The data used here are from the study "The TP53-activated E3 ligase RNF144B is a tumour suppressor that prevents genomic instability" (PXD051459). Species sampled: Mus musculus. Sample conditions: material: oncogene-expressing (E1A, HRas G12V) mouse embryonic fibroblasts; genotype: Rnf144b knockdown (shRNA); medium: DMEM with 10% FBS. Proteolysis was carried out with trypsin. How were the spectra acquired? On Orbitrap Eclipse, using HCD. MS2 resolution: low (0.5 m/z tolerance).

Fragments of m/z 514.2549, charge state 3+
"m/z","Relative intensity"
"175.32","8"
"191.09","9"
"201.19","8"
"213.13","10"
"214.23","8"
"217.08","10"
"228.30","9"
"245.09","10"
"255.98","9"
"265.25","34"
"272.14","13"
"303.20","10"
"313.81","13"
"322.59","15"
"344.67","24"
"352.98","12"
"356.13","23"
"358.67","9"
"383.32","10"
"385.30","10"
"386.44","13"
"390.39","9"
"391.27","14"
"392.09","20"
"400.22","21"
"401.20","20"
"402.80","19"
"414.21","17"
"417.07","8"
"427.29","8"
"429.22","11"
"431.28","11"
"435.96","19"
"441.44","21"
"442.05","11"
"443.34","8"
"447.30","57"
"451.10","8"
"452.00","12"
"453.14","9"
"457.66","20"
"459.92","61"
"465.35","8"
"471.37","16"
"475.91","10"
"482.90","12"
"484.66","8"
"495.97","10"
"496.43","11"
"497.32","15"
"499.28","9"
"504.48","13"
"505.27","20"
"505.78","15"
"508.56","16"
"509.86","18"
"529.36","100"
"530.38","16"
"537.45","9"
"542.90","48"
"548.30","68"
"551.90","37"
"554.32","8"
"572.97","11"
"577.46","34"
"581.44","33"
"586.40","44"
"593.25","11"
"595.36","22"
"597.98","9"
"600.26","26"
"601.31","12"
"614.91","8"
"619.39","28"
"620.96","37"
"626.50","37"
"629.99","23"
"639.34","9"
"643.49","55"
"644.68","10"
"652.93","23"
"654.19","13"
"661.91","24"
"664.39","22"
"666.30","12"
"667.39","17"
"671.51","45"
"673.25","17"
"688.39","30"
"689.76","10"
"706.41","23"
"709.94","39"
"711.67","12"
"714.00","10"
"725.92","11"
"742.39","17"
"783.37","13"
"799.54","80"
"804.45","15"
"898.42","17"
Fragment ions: 303.20 is y2 +RK | 529.36 is y4 +PE | 265.25 is y4^2+ | 643.49 is y5 +N | 742.39 is y6 +V | 661.91 is y11^2+ | 356.13 is b3 +AFH | 600.26 is b5 +N[Deamidated]E | 671.51 is b6 +A | 799.54 is b7 +Q | 400.22 is b7^2+ | 898.42 is b8 +V | 471.37 is b4 or y8^2+ | 530.38 is y4 isotope | 601.31 is b5 isotope | 644.68 is y5 isotope
Proposed sequence: AFHN[Deamidated]EAQVNPERK, 90%
Error: -0.1 ppm
Protein: T-complex protein 1 subunit alpha (Tcp1, P11983)
Precursor neutral mass: 1539.743 Da